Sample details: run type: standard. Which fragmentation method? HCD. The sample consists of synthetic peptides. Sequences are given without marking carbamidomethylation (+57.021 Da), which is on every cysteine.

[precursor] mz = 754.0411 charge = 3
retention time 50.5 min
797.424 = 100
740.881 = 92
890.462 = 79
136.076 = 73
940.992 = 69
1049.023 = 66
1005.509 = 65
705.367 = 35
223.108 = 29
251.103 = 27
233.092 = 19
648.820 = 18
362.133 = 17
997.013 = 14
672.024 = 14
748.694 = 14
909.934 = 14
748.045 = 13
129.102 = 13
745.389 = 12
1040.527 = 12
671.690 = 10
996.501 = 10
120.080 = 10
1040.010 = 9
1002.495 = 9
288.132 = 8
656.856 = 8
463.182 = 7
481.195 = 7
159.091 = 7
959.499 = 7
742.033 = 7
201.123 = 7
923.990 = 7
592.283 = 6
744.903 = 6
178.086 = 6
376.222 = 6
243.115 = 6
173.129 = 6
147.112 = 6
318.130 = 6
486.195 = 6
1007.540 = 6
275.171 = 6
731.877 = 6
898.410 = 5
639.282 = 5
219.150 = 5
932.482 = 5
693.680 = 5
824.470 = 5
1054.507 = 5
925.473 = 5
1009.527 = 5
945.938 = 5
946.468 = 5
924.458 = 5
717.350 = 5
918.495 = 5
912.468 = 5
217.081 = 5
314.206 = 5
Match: YSETWLALIERGGCTFTQK - 99%
Chemical formula: C101H154N26O31S
Theoretical neutral mass: 2259.0994 Da
Precursor error: +0.9 ppm
Measured neutral mass: 2259.101 Da
Annotation: immonium F 120.080; y1-H2O 129.102; immonium Y 136.076; y1 147.112; immonium W 159.091; internal SE 217.081; a2 223.108; b2-H2O 233.092; b2 251.103; y2 275.171; internal TW 288.132; internal SET 318.130; b3-H2O 362.133; y3 376.222; b4-H2O 463.182; b4 481.195; y10(2+) 592.283; y11(2+) 648.820; y12(2+) 705.367; y13-H2O(2+) 731.877; y13(2+) 740.881; p-H2O(3+) 748.045; y14(2+) 797.424; y15(2+) 890.462; y8 898.410; y16-NH3(2+) 932.482; y16(2+) 940.992; b8-H2O 946.468; y17-H2O(2+) 996.501; y17(2+) 1005.509; y18-H2O(2+) 1040.010; y18-NH3(2+) 1040.527; y18(2+) 1049.023; y9 1054.507